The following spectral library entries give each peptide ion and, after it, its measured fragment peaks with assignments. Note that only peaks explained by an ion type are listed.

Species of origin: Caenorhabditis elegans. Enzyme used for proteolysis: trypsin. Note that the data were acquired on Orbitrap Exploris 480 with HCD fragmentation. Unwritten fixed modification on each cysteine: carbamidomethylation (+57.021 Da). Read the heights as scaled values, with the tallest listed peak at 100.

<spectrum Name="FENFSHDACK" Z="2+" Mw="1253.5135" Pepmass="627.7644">
<moz>120.080 129.102 130.086 147.112 249.121 277.118 391.157 489.713 545.227 554.235 618.752 630.270 717.306 978.420</moz>
<i>100 30 18 26 63 32 19 17 16 22 27 20 48 46</i>
<label>"imm. F" "y1-H2O+" "y1-NH3+" "y1+" "a2+" "b2+" "b3+" "y8++" "y9-H2O++" "y9++" "prec-H2O++" "y5+" "y6+" "y8+"</label>
</spectrum>
How sure: 99%

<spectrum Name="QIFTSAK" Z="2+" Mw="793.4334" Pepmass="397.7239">
<moz>120.080 129.101 130.086 147.112 200.139 214.154 218.149 221.128 224.138 249.123 277.152 305.181 388.216 388.717 406.228 535.284 553.296 630.324 648.334 666.377</moz>
<i>100 41 28 44 11 31 17 8 20 8 19 33 6 71 48 12 74 10 7 7</i>
<label>"imm. F" "y1-H2O+" "y1-NH3+" "y1+" "y2-H2O+" "a2+" "y2+" "internal FT-CO" "b2-H2O+" "internal FT" "y5++" "y3+" "y4-H2O+" "prec-H2O++" "y4+" "y5-H2O+" "y5+" "b6-H2O+" "b6+" "y6+"</label>
</spectrum>
How sure: 99%

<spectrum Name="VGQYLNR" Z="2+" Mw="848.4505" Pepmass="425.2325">
<moz>129.101 129.113 136.075 157.096 158.091 175.118 186.086 257.158 272.134 285.155 289.159 349.149 385.217 402.244 548.281 565.306 676.332 693.364 733.357 750.385</moz>
<i>23 3 4 17 7 54 10 4 4 11 18 3 3 29 4 68 10 21 20 100</i>
<label>"a2+" "imm. R" "imm. Y" "b2+" "y1-NH3+" "y1+" "internal GQ" "a3+" "y2-NH3+" "b3+" "y2+" "internal GQY" "y3-NH3+" "y3+" "y4-NH3+" "y4+" "y5-NH3+" "y5+" "y6-NH3+" "y6+"</label>
</spectrum>
How sure: 99%